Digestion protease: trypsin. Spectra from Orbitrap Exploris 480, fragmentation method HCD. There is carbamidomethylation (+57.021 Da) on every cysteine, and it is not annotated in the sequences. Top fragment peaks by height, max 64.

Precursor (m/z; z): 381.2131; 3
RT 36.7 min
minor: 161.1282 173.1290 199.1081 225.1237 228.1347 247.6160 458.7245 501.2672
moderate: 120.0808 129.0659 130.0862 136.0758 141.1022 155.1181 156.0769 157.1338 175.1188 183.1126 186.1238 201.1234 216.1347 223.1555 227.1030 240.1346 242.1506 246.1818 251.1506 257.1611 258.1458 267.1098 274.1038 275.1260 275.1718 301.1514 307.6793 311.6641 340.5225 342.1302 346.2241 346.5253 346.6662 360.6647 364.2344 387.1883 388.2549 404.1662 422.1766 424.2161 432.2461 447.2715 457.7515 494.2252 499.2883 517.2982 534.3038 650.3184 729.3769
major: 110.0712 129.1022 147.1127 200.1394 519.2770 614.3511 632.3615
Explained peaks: 147.1127 -> y1 +K | 275.1718 -> y2 +Q | 388.2549 -> y3 +I | 517.2982 -> y4 +E | 614.3511 -> y5 +P | 307.6793 -> y5++ | 729.3769 -> y6 +D | 457.7515 -> y8++ +GK | 228.1347 -> b2 +NL | 129.1022 -> y1-H2O | 130.0862 -> y1-NH3 | 258.1458 -> y2-NH3 | 499.2883 -> y4-H2O | 200.1394 -> a2 | 257.1611 -> a3 | 301.1514 -> internal GKD | 342.1302 -> internal DPE
Peptide candidates:
  NLGKDPEIQK, confident
Modifications: none; Error: +3.1 ppm; Bond coverage: 7 of 9; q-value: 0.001